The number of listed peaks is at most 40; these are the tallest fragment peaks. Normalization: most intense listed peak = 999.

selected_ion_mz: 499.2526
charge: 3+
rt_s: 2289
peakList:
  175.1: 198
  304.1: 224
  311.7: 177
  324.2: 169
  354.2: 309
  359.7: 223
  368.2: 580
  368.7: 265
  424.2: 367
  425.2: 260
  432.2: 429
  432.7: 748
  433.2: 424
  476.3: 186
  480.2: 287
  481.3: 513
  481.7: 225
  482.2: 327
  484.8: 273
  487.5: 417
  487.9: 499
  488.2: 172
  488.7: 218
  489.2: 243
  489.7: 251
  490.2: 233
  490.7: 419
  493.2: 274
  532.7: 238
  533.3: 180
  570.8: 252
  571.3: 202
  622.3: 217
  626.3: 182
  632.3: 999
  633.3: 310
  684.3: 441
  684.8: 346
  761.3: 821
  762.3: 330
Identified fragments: y1 (175.1), y2 (304.1), y3 (432.2), y5 (632.3), y6 (761.3), y9++ (570.8), y11++ (684.3), b5 (622.3), b5++ (311.7), b6++ (368.2), b7++ (432.7), b9++ (532.7), b4-NH3 (476.3), b8-H2O++ (488.2), y5 isotope (633.3), y6 isotope (762.3)
Proposed sequence: KVQHELEEAQER (secure, 99%)
Modifications: none; Molecular formula: C62H102N20O23; Theoretical neutral mass: 1494.7427 Da; Error: -4.5 ppm; Matched intensity: 47%; Bond coverage: 8 of 11; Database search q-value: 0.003; Order not shown by the fragments: V2-Q3, H4-E5, E8-A9

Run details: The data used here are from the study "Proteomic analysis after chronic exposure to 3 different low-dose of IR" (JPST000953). Conditions of this sample: organism: Oryzias latipes; material: whole body. Peptides were generated by digestion with trypsin. Fragment m/z values are accurate only to about 0.5.